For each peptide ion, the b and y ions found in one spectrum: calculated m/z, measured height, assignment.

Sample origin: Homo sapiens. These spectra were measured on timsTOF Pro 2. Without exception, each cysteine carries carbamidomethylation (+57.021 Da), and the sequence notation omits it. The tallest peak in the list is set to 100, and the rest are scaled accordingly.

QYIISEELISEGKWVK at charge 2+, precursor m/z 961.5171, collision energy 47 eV
292.129 58 b(2)+
405.213 32 b(3)+
432.261 55 y(3)+
518.297 83 b(4)+
605.329 43 b(5)+
617.377 42 y(5)+
734.372 50 b(6)+
746.420 19 y(6)+
833.452 33 y(7)+
863.415 100 b(7)+
946.536 58 y(8)+
976.499 64 b(8)+
1059.620 59 y(9)+
1089.583 21 b(9)+
1188.662 90 y(10)+
1317.705 64 y(11)+
1362.679 51 b(12)+
1404.737 49 y(12)+
1517.821 28 y(13)+
1630.905 54 y(14)+

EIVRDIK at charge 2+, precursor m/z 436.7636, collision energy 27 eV
260.197 15 y(2)+
375.224 17 y(3)+
498.303 13 b(4)+
531.325 15 y(4)+
613.330 100 b(5)+
630.393 36 y(5)+
726.414 14 b(6)+
743.477 19 y(6)+

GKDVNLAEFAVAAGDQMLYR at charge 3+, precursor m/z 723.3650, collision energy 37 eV
487.751 84 b(9)++
514.262 49 b(5)+
523.269 54 b(10)++
698.383 40 b(7)+
710.365 32 y(5)+
825.392 17 y(6)+
827.426 36 b(8)+
827.917 57 y(15)++
882.414 23 y(7)+
953.451 33 y(8)+
974.494 30 b(9)+
991.986 42 y(18)++
1024.488 31 y(9)+
1045.531 100 b(10)+
1123.556 40 y(10)+
1144.600 35 b(11)+
1194.594 25 y(11)+
1215.637 29 b(12)+